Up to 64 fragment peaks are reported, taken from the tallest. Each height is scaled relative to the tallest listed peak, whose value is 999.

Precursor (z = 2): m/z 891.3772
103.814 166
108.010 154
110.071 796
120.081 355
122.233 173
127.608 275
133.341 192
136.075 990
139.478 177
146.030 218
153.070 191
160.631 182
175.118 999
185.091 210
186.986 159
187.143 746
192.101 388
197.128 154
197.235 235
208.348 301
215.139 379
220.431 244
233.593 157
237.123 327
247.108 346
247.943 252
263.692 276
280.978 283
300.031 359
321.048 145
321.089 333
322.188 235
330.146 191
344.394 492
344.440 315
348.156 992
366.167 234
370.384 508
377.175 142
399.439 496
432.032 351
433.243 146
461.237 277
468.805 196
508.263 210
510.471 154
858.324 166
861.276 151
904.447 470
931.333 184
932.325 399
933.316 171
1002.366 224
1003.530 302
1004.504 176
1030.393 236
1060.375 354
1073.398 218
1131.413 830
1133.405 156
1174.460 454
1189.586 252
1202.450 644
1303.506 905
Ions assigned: y1 (175.118) | y4 (861.276) | y5 (932.325) | y6 (1060.375) | y7 (1131.413) | y8 (1202.450) | y9 (1303.506) | b3 (366.167) | b2-H2O (247.108) | b3-H2O (348.156) | b4-H2O (461.237) | b9-NH3 (904.447) | a2 (237.123) | imm. Y (136.075)
Rank 1: YTTITAAQAC(+305.07)YDR (prob. 0.85)
Elemental formula: C73H112N20O28S2
Monoisotopic mass: 1780.7396 Da
Precursor mass error: +0.1 ppm
Protein: DNA polymerase (2, P03680)
Position in protein: 439-451
Measured neutral mass: 1780.740 Da
Stretches of unproven order: Y1-T3, C10-D12

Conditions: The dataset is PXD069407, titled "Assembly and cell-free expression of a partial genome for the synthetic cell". Sample details: material: cell-free expression reaction (PURE system); time: 16 h at 37 °C; extract: tryptic digest. Peptides were generated by digestion with trypsin. For these measurements the instrument was Q Exactive.